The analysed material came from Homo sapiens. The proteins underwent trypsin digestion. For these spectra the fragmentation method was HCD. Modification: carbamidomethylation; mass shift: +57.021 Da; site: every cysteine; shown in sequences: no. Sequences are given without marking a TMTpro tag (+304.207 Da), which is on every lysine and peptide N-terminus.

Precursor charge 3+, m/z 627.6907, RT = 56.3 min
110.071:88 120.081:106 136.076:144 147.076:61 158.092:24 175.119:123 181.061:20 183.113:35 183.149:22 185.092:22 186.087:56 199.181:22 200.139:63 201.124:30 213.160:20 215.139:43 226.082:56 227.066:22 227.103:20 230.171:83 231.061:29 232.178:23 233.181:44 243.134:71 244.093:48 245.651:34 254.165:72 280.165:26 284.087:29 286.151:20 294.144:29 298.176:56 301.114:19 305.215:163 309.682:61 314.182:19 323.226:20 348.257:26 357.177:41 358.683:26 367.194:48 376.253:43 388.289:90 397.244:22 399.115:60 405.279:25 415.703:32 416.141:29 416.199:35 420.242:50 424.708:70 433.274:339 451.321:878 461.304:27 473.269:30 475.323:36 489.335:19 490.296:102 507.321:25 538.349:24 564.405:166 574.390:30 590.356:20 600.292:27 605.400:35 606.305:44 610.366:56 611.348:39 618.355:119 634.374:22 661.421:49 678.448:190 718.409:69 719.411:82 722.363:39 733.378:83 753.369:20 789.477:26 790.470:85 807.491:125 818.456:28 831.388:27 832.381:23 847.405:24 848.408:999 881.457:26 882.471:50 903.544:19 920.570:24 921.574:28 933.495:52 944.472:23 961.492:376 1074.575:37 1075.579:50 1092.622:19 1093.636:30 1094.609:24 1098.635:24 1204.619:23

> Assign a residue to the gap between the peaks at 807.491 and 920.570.
Observed 113.079, residue mass 113.084, matched to leucine or isoleucine (L/I).

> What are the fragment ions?
451.321 is y1 +K, 564.405 is y2 +I, 678.448 is y3 +N, 807.491 is y4 +E, 920.570 is y5 +L, 433.274 is b1 +Q, 490.296 is b2 +G, 618.355 is b3 +Q, 733.378 is b4 +D, 848.408 is b5 +D, 961.492 is b6 +L, 1074.575 is b7 +L, 661.421 is y3-NH3, 789.477 is y4-H2O, 790.470 is y4-NH3, 903.544 is y5-NH3, 473.269 is b2-NH3, 831.388 is b5-NH3, 944.472 is b6-NH3, 405.279 is a1, 590.356 is a3, 933.495 is a6, 158.092 is GQ-CO internal, 186.087 is GQ internal, 215.139 is LE-CO internal, 231.061 is DD internal, 243.134 is LE internal, 244.093 is QD internal, 301.114 is GQD internal, 357.177 is LEN internal, 416.141 is GQDD internal, 305.215 is tag ion, 921.574 is y5+i

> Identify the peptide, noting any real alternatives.
1. QGQDDLLENIK (prob. 99%)

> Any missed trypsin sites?
Count: 0.

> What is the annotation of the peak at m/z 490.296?
The ion b2 accounts for m/z 490.296: the first 2 residues (QG), charge 1+.

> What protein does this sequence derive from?
Heat shock factor protein 2 (HSF2, Q03933), residues 98 to 108.